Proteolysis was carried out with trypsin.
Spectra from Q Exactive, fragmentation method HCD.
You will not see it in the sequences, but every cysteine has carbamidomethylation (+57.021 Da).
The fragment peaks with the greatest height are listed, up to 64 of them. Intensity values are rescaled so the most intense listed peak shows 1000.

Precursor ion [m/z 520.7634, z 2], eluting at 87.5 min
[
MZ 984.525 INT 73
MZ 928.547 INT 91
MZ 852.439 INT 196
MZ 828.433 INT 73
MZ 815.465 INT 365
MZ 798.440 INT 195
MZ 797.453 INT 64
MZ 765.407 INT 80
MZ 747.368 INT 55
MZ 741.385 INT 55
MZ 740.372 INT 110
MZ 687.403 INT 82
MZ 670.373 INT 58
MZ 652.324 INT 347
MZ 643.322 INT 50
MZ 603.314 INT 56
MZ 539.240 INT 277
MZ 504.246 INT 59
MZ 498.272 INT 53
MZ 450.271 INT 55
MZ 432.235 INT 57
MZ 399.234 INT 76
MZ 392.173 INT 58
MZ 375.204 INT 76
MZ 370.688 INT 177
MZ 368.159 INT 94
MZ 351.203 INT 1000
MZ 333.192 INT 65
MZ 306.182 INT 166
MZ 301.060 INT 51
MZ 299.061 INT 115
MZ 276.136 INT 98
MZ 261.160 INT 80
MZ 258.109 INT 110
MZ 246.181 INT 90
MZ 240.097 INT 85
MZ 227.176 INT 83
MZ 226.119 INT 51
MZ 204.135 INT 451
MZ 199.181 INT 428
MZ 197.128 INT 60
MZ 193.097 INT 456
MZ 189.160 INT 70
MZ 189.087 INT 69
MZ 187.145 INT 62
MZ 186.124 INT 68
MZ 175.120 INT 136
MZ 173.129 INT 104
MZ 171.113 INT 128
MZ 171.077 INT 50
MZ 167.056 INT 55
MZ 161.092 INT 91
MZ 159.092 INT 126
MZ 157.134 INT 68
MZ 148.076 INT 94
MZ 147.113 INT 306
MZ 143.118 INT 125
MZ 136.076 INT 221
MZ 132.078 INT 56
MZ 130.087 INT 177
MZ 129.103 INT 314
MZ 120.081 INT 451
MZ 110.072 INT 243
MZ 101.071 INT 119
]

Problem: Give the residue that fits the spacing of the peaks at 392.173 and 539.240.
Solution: Here the gap is 147.067, a match for phenylalanine (F) with its residue mass of 147.068.

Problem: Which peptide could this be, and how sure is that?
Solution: {"TSSILFCGR": 0.99}

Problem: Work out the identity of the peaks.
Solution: F immonium = 120.081, a2 = 161.092, b2-H2O = 171.077, y1 = 175.120, b2 = 189.087, b3-H2O = 258.109, y3 = 392.173, y4 = 539.240, y5 = 652.324, y6 = 765.407, y7 = 852.439

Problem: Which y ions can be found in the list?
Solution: y1, y3, y4, y5, y6 and y7.

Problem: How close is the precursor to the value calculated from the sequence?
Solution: Calc. m/z 520.7633, error +0.2 ppm.